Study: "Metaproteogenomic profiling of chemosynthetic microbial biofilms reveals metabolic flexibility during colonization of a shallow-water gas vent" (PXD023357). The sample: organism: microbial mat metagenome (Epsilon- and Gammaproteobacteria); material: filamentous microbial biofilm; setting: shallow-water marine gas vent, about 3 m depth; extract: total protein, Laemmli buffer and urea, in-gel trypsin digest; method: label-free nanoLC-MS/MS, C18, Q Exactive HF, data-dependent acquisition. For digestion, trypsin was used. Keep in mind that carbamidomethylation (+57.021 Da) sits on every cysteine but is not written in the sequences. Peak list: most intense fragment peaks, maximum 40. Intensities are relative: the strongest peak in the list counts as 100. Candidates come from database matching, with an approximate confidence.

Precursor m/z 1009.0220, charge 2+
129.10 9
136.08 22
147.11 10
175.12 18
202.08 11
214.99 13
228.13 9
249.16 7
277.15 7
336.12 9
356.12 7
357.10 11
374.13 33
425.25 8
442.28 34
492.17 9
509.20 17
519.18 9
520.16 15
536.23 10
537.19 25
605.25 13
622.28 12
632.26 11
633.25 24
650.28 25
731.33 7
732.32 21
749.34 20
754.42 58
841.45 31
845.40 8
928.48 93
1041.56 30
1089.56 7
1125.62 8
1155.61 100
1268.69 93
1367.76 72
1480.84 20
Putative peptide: DSGNYIVINISSPNTPGLR
Reliability: almost certain, 99%
Alternative assignments: none
PTMs: none | Chemical formula: C87H141N25O30 | Calculated monoisotopic mass: 2016.0276 Da | Backbone bonds with an ion: 11 of 18 | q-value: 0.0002
Assigned peaks: imm. Y = 136.08; y1 = 175.12; internal IN = 228.13; internal YI-CO = 249.16; internal YI = 277.15; b4-H2O = 356.12; b4-NH3 = 357.10; b4 = 374.13; y4-NH3 = 425.25; y4 = 442.28; a5 = 509.20; b5-H2O = 519.18; b5-NH3 = 520.16; b5 = 537.19; a6 = 622.28; b6-H2O = 632.26; b6-NH3 = 633.25; b6 = 650.28; b7-H2O = 731.33; b7-NH3 = 732.32; b7 = 749.34; y7 = 754.42; y8 = 841.45; b8-NH3 = 845.40; y9 = 928.48; y10 = 1041.56; b10 = 1089.56; y11 = 1155.61; y12 = 1268.69; y13 = 1367.76; y14 = 1480.84